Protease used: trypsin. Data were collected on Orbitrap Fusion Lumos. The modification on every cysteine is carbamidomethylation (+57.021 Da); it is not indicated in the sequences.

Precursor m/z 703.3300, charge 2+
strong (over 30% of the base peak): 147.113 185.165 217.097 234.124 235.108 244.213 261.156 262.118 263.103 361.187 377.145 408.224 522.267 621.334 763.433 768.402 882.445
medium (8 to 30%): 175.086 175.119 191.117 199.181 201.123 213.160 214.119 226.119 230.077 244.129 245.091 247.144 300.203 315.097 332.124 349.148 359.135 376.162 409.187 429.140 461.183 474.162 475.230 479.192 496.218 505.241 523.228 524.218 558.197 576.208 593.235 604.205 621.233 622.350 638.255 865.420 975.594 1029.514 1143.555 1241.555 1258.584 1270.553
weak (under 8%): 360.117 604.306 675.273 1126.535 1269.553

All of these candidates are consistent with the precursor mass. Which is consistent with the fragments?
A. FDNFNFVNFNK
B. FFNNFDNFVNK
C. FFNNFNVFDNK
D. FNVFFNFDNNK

A.

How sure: firm
Peaks accounted for: [(147.113, "y1 +K"), (261.156, "y2 +N"), (408.224, "y3 +F"), (522.267, "y4 +N"), (621.334, "y5 +V"), (768.402, "y6 +F"), (882.445, "y7 +N"), (1029.514, "y8 +F"), (1143.555, "y9 +N"), (1258.584, "y10 +D"), (263.103, "b2 +FD"), (377.145, "b3 +N"), (524.218, "b4 +F"), (638.255, "b5 +N"), (244.129, "y2-17"), (505.241, "y4-17"), (604.306, "y5-17"), (865.420, "y7-17"), (1126.535, "y9-17"), (245.091, "b2-18"), (359.135, "b3-18"), (360.117, "b3-17"), (621.233, "b5-17"), (235.108, "a2"), (349.148, "a3"), (496.218, "a4"), (214.119, "internal VN"), (230.077, "internal DN"), (234.124, "internal NF-28"), (247.144, "internal FV"), (262.118, "internal NF"), (361.187, "internal NFV"), (376.162, "internal NFN"), (409.187, "internal FNF"), (475.230, "internal NFVN"), (523.228, "internal NFNF")]